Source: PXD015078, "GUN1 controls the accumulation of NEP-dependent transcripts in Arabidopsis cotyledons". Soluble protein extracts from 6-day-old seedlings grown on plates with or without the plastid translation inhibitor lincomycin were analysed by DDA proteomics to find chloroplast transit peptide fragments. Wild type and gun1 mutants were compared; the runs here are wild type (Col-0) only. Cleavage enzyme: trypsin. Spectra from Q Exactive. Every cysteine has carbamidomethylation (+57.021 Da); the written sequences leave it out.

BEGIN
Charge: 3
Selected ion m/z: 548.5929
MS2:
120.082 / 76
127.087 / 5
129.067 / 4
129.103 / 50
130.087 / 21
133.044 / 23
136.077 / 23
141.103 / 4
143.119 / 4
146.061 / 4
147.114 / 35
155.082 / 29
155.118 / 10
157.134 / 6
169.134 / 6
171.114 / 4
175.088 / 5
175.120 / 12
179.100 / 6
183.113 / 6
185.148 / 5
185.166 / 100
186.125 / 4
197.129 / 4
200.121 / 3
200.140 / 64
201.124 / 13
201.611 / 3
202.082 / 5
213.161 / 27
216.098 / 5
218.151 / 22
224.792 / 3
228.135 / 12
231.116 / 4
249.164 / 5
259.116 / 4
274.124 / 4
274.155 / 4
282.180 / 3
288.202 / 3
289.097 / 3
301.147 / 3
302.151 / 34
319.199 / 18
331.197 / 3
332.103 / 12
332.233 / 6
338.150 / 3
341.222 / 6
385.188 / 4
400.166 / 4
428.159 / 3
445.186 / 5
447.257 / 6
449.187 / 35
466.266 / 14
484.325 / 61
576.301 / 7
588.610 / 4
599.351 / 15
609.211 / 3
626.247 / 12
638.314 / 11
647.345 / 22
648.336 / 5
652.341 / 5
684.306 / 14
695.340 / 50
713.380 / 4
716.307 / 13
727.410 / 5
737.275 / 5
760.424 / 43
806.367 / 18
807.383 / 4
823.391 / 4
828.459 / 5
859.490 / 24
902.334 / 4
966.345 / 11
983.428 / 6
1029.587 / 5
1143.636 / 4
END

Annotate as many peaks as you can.
F immonium at 120.082; y1-H2O at 129.103; y1-NH3 at 130.087; C(cam) immonium at 133.044; y1 at 147.114; a2 at 185.166; y2-H2O at 200.140; y2-NH3 at 201.124; b2 at 213.161; y2 at 218.151; internal PGF at 302.151; y3 at 319.199; internal PGFM[Oxidation] at 449.187; y4 at 466.266; y6 at 638.314; y13-CH4SO++ at 684.306; y7 at 695.340; y13++ at 716.307; internal PGFM[Oxidation]CQ at 737.275; y8-NH3 at 806.367; y8 at 823.391; y9 at 983.428

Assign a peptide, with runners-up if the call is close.
* VIPGFM[Oxidation]CQGGDFTAK, probability 0.99

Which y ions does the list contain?
y1, y2, y3, y4, y6, y7, y8, y9 and y13.